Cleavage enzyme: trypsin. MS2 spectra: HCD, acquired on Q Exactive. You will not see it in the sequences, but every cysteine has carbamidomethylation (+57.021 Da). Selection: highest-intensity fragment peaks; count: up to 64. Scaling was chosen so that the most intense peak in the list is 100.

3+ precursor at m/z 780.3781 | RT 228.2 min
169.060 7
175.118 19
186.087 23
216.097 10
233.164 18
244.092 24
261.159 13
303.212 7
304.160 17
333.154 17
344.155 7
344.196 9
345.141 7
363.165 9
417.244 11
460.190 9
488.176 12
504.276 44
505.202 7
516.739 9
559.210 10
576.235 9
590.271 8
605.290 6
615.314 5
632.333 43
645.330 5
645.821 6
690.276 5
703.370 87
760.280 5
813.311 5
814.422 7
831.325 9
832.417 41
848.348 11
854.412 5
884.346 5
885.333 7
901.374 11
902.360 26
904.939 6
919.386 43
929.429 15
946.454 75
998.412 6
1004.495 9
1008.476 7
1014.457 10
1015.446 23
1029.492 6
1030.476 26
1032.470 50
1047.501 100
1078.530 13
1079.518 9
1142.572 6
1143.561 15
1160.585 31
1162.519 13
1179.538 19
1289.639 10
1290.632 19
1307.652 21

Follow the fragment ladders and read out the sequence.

The precursor at m/z 780.3781, charge 3+, has a neutral mass of 2338.112 Da.

y ladder, read from the C-terminal end, beginning with water plus a proton (19.018):
y1 175.118: +156.100 = R
y2 304.160: +129.042 = E
y3 417.244: +113.084 = L/I
y4 504.276: +87.032 = S
y5 632.333: +128.057 = Q
y6 703.370: +71.037 = A
y7 832.417: +129.047 = E
y8 946.454: +114.037 = N
y9 1047.501: +101.047 = T
y10 1160.585: +113.084 = L/I
y11 1307.652: +147.067 = F
MH+ exceeds the last y ion by 1031.47, corresponding to a stretch of undetermined residues

b-ion series, N-terminus onward, starting at 1.007 (a proton):
b ion 244.092: +243.085 = tentatively D + Q, or E + N, or G + W, order unknown
b ion 505.202: +261.110 = tentatively F + N, order unknown
b ion 576.235: +71.033 = A
b ion 690.276: +114.041 = N
b ion 848.348: +158.072 = tentatively A + S, or G + T, order unknown
b ion 919.386: +71.038 = A
b ion 1032.470: +113.084 = L/I
b ion 1179.538: +147.068 = F

These singly charged ions give only part of the sequence: {243.085}{261.110}AN{158.072}ALFLTNEAQSLER. I and L are not distinguished.

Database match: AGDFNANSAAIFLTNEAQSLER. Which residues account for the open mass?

AGD weighs 243.086, for the gap of 243.085.
FN weighs 261.111, for the gap of 261.110.
SA weighs 158.069, for the gap of 158.072.
Calculated mass 2338.119 Da; observed 2338.112 Da.

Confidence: very strong
Peak identities:
y(1)	175.118
NA internal	186.087
a(3)	216.097
IF-CO internal	233.164
b(3)	244.092
IF internal	261.159
y(2)	304.160
FNA internal	333.154
ANSA internal	344.155
TNE internal	345.141
y(3)	417.244
b(5)-NH3	488.176
y(4)	504.276
b(5)	505.202
b(6)-NH3	559.210
b(6)	576.235
y(5)	632.333
y(11)-H2O++	645.330
y(11)-NH3++	645.821
b(7)	690.276
y(6)	703.370
b(8)-NH3	760.280
b(9)-NH3	831.325
y(7)	832.417
b(9)	848.348
b(10)-H2O	901.374
b(10)-NH3	902.360
b(10)	919.386
y(8)-NH3	929.429
y(8)	946.454
b(11)-H2O	1014.457
b(11)-NH3	1015.446
y(9)-H2O	1029.492
y(9)-NH3	1030.476
b(11)	1032.470
y(9)	1047.501
y(10)-H2O	1142.572
y(10)-NH3	1143.561
y(10)	1160.585
b(12)-NH3	1162.519
b(12)	1179.538
y(11)-H2O	1289.639
y(11)-NH3	1290.632
y(11)	1307.652